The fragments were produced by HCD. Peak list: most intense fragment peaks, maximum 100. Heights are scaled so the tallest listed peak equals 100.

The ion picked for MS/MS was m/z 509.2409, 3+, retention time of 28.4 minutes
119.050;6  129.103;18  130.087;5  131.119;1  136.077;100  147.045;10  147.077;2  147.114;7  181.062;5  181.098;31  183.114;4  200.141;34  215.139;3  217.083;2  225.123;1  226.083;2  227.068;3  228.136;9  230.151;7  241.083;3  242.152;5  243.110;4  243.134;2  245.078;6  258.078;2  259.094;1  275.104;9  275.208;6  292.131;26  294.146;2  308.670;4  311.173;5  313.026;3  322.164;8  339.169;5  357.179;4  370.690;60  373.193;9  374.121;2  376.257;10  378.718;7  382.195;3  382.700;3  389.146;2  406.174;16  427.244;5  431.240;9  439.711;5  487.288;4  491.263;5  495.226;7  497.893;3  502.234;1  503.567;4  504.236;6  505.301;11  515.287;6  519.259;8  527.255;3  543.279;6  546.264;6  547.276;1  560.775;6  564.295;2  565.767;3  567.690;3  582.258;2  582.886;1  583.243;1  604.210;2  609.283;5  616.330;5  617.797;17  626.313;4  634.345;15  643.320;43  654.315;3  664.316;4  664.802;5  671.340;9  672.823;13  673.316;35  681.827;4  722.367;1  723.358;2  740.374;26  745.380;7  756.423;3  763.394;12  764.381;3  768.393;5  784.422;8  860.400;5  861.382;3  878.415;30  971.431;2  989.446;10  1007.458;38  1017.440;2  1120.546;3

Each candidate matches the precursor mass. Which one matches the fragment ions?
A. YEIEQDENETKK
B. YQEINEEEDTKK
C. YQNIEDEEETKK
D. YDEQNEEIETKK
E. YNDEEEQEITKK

C, peptide YQNIEDEEETKK. b and y ions that find a matching peak: 5 for A, 8 for B, 18 for C, 5 for D and 4 for E.

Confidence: high
Fragment assignments: 147.114 -> y1, 275.208 -> y2, 376.257 -> y3, 505.301 -> y4, 634.345 -> y5, 763.394 -> y6, 382.195 -> y6 2+, 878.415 -> y7, 439.711 -> y7 2+, 1007.458 -> y8, 504.236 -> y8 2+, 1120.546 -> y9, 560.775 -> y9 2+, 617.797 -> y10 2+, 681.827 -> y11 2+, 292.131 -> b2, 406.174 -> b3, 519.259 -> b4, 129.103 -> y1-H2O, 130.087 -> y1-NH3, 487.288 -> y4-H2O, 616.330 -> y5-H2O, 308.670 -> y5-H2O 2+, 745.380 -> y6-H2O, 373.193 -> y6-H2O 2+, 860.400 -> y7-H2O, 861.382 -> y7-NH3, 989.446 -> y8-H2O, 495.226 -> y8-H2O 2+, 609.283 -> y10-NH3 2+, 672.823 -> y11-H2O 2+, 673.316 -> y11-NH3 2+, 275.104 -> b2-NH3, 389.146 -> b3-NH3, 502.234 -> b4-NH3, 491.263 -> a4, 503.567 -> precursor-NH3 3+, 200.141 -> internal NI-CO, 215.139 -> internal IE-CO, 217.083 -> internal ED-CO, 225.123 -> internal IE-H2O, 227.068 -> internal ED-H2O, 228.136 -> internal NI, 230.151 -> internal TK, 241.083 -> internal EE-H2O, 243.110 -> internal QN, 243.134 -> internal IE, 245.078 -> internal ED, 259.094 -> internal EE, 339.169 -> internal NIE-H2O, 357.179 -> internal NIE, 374.121 -> internal EDE, 136.077 -> Y immonium